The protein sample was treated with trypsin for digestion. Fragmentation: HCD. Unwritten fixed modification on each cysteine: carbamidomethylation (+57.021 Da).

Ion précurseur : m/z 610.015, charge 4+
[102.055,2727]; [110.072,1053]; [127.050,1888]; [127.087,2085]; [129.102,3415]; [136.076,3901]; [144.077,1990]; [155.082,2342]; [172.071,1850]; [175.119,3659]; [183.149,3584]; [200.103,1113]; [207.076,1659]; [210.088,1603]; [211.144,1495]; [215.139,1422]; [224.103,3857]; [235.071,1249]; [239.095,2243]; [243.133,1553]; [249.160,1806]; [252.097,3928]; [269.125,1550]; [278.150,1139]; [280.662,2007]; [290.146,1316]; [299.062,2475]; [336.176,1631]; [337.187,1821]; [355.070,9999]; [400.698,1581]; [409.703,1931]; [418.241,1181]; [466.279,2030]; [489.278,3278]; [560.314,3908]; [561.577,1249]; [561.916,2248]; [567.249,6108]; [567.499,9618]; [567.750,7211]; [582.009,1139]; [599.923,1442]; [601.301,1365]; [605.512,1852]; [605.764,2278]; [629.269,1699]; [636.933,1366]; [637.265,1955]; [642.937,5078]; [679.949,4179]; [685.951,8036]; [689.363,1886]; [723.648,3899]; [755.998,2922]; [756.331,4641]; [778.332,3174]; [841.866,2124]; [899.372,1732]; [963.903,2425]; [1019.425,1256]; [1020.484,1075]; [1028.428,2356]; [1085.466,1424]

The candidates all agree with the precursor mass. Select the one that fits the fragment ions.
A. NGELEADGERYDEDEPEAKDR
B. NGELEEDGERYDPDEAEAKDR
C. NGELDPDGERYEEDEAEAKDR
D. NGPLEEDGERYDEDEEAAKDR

D = NGPLEEDGERYDEDEEAAKDR. b and y ions matched in the spectrum: 6 for A, 8 for B, 9 for C and 20 for D.

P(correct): 99%
Peak assignments: 567.499 y19 4+ iso1 | 685.951 y17 3+ | 567.750 y19 4+ iso2 | 567.249 y19 4+ | 642.937 y16 3+ | 756.331 y19 3+ iso1 | 252.097 b3-NH3 | 560.314 y5 | 136.076 imm. Y | 723.648 y18 3+ | 175.119 y1 | 183.149 PL-CO internal | 489.278 y4 | 755.998 y19 3+ | 102.055 imm. E | 963.903 y16 2+ | 1028.428 y17 2+ | 155.082 GP internal | 605.764 parent-NH3 4+ | 561.916 y14 3+ iso1 | 841.866 y14 2+ | 127.087 GP-CO internal | 280.662 y5 2+ | 144.077 a2 | 409.703 y7 2+ | 689.363 y6 | 605.512 parent-H2O 4+ | 172.071 b2 | 899.372 y15 2+ | 336.176 y6-H2O 2+ | 400.698 y7-H2O 2+ | 243.133 LE internal | 269.125 b3 | 211.144 PL internal | 599.923 y15 3+ | 215.139 LE-CO internal | 290.146 y2 | 1019.425 y17-H2O 2+ | 561.577 y14 3+ | 418.241 y3